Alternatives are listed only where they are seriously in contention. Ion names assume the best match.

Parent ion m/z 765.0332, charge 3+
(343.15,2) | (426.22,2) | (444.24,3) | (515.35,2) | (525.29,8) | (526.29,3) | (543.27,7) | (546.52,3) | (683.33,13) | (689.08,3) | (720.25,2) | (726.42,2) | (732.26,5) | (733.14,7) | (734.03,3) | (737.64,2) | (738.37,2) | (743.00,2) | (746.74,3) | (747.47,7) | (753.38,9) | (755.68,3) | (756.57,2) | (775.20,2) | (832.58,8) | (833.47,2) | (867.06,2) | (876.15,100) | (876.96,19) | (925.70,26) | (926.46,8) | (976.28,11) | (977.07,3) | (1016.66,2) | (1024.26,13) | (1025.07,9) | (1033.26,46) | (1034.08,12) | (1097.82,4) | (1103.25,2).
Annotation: y9^2 546.52, y14^2 832.58, y15^2 876.15, y16^2 925.70, y17^2 976.28, y18^2 1033.26, y18^3 689.08, y19^2 1097.82, y19^3 732.26, b3 343.15, b4 444.24, b5 543.27, y18-18^2 1024.26, b5-18 525.29, a5 515.35, y18-18^3 or y18-17^3 683.33
Call: VENTVSDENVDAKLQEM[Oxidation]VEK
Est. probability: 90%
Other candidates: n/a
Error: -0.6 ppm; Bonds covered: 7 of 19; From protein: Trigger factor (tig, Q180E9); Residues: 129-148; Species: Clostridioides difficile; Measured neutral mass: 2292.078 Da; Order taken from the database: D7-D11, A12-K20

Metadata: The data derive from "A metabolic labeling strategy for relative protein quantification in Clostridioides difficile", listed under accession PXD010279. The origin of the sample is Clostridioides difficile 630. Peptides were generated by digestion with trypsin. Instrument used: LTQ Orbitrap Velos. Fragmentation used: CID. Fragments were measured at unit resolution, so match them within 0.5 m/z.